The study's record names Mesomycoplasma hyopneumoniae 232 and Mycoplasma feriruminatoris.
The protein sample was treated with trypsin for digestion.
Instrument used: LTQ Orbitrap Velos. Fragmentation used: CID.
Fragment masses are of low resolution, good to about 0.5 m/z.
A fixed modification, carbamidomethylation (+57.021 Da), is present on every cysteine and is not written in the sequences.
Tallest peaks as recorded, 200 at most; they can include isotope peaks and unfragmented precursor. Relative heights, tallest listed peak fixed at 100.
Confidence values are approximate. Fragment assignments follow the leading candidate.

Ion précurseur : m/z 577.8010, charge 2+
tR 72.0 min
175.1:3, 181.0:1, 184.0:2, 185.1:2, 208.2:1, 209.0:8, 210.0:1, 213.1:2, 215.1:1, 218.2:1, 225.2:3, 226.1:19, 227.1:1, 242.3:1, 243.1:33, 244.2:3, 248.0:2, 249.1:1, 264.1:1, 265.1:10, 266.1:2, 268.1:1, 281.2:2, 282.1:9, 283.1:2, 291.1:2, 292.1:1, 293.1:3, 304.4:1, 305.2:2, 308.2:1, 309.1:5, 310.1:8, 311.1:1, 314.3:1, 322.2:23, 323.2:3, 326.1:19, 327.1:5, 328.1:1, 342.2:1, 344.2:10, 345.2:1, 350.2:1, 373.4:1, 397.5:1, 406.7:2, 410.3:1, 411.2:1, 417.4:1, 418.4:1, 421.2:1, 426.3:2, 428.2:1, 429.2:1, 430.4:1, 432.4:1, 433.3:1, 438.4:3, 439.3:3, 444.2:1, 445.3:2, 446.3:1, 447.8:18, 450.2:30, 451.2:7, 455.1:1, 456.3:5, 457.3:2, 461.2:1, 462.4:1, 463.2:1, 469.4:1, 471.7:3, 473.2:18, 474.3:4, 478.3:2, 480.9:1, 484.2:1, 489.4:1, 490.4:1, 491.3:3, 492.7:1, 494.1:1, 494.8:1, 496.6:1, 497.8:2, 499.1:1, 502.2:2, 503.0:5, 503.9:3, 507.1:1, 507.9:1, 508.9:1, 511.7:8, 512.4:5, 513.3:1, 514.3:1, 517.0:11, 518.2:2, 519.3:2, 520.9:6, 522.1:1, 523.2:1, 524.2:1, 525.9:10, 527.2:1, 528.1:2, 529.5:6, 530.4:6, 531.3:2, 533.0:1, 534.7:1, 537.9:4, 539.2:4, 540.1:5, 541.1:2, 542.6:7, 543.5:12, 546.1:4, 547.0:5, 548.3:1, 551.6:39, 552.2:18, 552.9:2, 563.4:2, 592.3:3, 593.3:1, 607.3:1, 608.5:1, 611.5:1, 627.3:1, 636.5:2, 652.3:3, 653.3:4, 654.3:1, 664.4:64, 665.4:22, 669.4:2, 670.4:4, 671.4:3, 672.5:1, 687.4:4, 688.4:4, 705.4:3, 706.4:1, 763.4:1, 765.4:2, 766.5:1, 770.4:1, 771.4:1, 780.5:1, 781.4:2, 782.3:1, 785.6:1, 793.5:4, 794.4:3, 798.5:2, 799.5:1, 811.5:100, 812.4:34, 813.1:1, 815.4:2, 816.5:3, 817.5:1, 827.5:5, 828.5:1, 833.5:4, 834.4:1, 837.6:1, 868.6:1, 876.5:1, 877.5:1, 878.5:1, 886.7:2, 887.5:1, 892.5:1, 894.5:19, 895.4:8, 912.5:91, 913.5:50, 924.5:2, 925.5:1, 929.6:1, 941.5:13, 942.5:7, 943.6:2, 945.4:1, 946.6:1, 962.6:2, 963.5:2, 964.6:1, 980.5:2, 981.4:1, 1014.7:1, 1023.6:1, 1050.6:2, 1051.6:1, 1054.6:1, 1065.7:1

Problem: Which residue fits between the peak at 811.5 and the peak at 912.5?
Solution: The residue matching the gap of 101.0 is threonine (T), residue mass 101.0.

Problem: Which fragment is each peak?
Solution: y1 = 175.1 | b2-H2O = 225.2 | b2-NH3 = 226.1 | b2 = 243.1 | y4 2+ = 282.1 | y2-NH3 = 305.2 | y2 = 322.2 | b3-H2O = 326.1 | b3 = 344.2 | y7-H2O 2+ = 447.8 | y3 = 450.2 | y3 M+1 = 451.2 | b4-H2O = 473.2 | b4 = 491.3 | b5 = 592.3 | b5 M+1 = 593.3 | y5 = 664.4 | y5 M+1 = 665.4 | b6-H2O = 687.4 | b6 = 705.4 | b6 M+1 = 706.4 | y6-H2O = 793.5 | y6 = 811.5 | y6 M+1 = 812.4 | b7 = 833.5 | b7 M+1 = 834.4 | y7-H2O = 894.5 | y7 = 912.5 | y7 M+1 = 913.5

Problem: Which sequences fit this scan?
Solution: NQTFTLQFR (confidence 99%)

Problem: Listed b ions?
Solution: b2, b3, b4, b5, b6 and b7.